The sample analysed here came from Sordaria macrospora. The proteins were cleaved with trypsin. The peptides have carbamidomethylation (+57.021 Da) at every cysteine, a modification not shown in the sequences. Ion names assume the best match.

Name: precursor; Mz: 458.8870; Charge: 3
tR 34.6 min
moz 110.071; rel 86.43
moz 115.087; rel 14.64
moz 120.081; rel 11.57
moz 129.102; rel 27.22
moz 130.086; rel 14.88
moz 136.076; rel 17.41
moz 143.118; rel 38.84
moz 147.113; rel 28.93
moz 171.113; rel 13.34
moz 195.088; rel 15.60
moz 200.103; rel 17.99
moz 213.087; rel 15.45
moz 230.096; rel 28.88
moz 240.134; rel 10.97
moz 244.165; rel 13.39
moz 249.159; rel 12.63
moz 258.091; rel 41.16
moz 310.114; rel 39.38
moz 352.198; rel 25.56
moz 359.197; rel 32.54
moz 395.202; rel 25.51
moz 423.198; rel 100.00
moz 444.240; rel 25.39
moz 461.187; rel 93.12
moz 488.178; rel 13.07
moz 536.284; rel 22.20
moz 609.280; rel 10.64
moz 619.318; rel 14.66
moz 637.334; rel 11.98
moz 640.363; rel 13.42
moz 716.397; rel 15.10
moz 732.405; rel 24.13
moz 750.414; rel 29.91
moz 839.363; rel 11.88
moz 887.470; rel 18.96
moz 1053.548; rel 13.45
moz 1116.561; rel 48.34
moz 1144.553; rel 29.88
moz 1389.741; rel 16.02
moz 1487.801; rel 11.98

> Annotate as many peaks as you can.
ion	m/z
y4	488.178
y7	839.363
b2	195.088
b3	310.114
b4	423.198
b5	536.284
b6	637.334
b7	750.414
b8	887.470
b8 2+	444.240
b10	1144.553
y2-H2O	213.087
b6-H2O	619.318
b7-H2O	732.405
a4	395.202
a10	1116.561
PC-CO internal	230.096
PC internal	258.091
TIH internal	352.198
H immonium	110.071

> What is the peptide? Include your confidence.
HGDIITIHPCPD
Probability: 99%

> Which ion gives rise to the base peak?
At m/z 423.198: b4, corresponding to the first 4 residues (HGDI), charge 1+.